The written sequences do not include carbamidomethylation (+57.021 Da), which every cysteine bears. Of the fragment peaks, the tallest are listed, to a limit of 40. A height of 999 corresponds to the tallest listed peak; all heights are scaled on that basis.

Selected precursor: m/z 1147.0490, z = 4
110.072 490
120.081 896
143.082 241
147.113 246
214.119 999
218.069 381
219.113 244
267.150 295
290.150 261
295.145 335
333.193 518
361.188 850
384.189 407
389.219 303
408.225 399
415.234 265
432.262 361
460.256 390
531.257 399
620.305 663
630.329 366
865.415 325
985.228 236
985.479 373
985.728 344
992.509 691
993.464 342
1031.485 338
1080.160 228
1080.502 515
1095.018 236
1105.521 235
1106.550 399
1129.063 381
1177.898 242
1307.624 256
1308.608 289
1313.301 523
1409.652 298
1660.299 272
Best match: FFVVDCRPAEQYNAGHLSTAFHLDSDLM[+15.9949]LQNPSEFAQSVK, probability 60% / AAAFVTSPPVNPDPTTADHLTCLLSSGDLQVTGSAHCTFTTAQK, probability 15%
The evidence is split between these peptides.
Observed mass: 4584.167 Da
Marked peaks, assuming the first:
* 147.113 = y1
* 992.509 = y9
* 1106.550 = y10
* 295.145 = b2
* 993.464 = b26^3
* 1080.160 = b28^3
* 267.150 = a2
* 110.072 = imm H
* 120.081 = imm F
* 1080.502 = b28^3 M+1

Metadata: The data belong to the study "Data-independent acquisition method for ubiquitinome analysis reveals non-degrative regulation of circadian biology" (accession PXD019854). Material from Homo sapiens was analysed. Conditions of this sample: strain: U2OS; material: cells; treatment: MG132 (proteasome inhibitor); dose: 10 µM; time: 4 h; medium: DMEM with 10% fetal bovine serum; extract: diGly (K-ε-GG) antibody enrichment; fraction: pool P2. Protein cleavage by trypsin. The mass spectrometer used was Q Exactive, with HCD as the fragmentation method.